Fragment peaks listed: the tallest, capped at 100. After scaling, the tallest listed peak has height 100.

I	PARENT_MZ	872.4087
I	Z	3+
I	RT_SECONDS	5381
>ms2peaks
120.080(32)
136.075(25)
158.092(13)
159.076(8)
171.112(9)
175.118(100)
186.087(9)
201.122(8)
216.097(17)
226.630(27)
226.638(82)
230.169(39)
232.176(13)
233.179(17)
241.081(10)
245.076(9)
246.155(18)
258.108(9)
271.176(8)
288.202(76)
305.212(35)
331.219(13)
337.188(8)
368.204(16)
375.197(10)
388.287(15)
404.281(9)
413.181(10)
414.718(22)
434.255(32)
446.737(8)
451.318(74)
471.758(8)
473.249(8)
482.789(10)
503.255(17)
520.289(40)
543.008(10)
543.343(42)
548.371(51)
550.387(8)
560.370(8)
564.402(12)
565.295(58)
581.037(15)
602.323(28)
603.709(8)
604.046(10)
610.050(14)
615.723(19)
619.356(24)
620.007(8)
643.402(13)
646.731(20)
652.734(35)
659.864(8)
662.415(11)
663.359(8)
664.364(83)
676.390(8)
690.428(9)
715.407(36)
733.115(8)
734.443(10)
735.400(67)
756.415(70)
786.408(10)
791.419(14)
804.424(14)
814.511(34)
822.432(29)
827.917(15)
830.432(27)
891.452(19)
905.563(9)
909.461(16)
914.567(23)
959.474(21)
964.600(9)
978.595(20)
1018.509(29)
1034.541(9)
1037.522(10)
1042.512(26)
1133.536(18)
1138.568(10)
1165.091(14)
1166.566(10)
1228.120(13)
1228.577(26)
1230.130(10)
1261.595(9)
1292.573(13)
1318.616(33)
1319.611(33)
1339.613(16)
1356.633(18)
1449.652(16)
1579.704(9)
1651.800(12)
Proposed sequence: [+304.2071]-EMVASSQEMGQDFDHVTMLR
Probability correct: 0.99
Matched intensity: 41%; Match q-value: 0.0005; Organism: Mus musculus; Observed mass: 2614.204 Da; Order taken from the database: F13-D14, T17-M18
Explained peaks: 175.12 y(1) +R, 288.20 y(2) +L, 520.29 y(4) +TM, 619.36 y(5) +V, 756.42 y(6) +H, 1018.51 y(8) +FD, 1133.54 y(9) +D, 1261.60 y(10) +Q, 1318.62 y(11) +G, 1449.65 y(12) +M, 434.26 b(1) +[+304.2071]-E, 565.30 b(2) +M, 664.36 b(3) +V, 735.40 b(4) +A, 822.43 b(5) +S, 909.46 b(6) +S, 1037.52 b(7) +Q, 1166.57 b(8) +E, 158.09 y(1)-NH3, 271.18 y(2)-NH3, 804.42 b(5)-H2O, 891.45 b(6)-H2O, 1579.70 b(12)-H2O, 1138.57 a(8), 120.08 imm F, 305.21 intact tag, 1319.61 y(11) isotope

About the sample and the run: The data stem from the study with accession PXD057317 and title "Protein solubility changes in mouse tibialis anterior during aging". Sample from Mus musculus. Tissue fractions run on short SDS gels, in-gel trypsin digestion, 18-plex TMT labelling, pooled, basic pH reverse-phase HPLC fractionation, nano C18 LC-MS/MS (90 min) on Orbitrap Exploris 480, data-dependent HCD. The sample: material: tibialis anterior muscle; fraction: 54. The protease used was trypsin. Data were collected with HCD fragmentation on Orbitrap Exploris 480.